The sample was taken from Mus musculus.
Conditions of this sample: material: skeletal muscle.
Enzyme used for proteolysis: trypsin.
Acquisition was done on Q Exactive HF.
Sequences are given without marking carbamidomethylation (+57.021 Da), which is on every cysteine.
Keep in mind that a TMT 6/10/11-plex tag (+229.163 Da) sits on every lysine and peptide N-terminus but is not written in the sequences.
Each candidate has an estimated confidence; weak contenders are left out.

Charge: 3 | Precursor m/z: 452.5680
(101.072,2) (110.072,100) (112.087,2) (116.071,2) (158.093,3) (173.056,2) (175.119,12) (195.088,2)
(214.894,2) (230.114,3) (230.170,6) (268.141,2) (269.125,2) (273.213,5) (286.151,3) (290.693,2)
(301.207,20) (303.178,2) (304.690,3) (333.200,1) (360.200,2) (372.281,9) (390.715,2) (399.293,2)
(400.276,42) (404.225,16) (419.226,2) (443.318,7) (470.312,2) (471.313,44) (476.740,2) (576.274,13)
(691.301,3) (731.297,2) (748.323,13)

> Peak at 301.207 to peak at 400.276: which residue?
The gap equals 99.069 and corresponds to valine (V), which has a residue mass of 99.068.

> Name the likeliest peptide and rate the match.
AVAHGDGDTQR
Confidence in the match: 0.99

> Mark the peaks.
101.072 imm(Q), 110.072 imm(H), 112.087 imm(R-NH3), 158.093 y1-NH3, 173.056 internal GD, 175.119 y1, 195.088 internal HG, 230.114 internal TQ, 230.170 cleaved tag, 273.213 a1, 286.151 y2-NH3, 301.207 b1, 303.178 y2, 304.690 b4++, 333.200 b5++, 372.281 a2, 390.715 b6++, 400.276 b2, 404.225 y3, 419.226 b7++, 443.318 a3, 471.313 b3, 476.740 b8++, 576.274 y5, 691.301 y6, 731.297 y7-NH3, 748.323 y7

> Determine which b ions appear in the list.
b1, b2, b3, b4, b5, b6, b7 and b8.

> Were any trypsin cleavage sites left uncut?
Zero missed sites.

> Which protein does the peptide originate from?
Fatty acid synthase (Fasn, P19096), residues 2109 to 2119.